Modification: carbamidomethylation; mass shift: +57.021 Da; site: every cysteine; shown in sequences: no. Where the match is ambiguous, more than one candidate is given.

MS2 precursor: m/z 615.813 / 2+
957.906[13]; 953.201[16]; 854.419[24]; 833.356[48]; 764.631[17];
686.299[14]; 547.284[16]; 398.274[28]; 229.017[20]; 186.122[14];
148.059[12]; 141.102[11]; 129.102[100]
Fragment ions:
- y1, 148.059
- b2, 186.122
- b4, 398.274
- y7, 833.356
- b8, 854.419
Best match: KGLVPEDDTKE, 90%
Modifications: none
Chemical formula: C52H87N13O21
Bonds covered: 4 of 10
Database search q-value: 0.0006
Species: Homo sapiens

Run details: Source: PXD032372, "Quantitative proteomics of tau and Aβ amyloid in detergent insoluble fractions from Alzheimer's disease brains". The sample derives from Homo sapiens. Recorded for this sample: material: frontal cortex; clinical group: Alzheimer's disease. Proteolytic enzyme: Lys-N. Setup: Orbitrap Eclipse, HCD.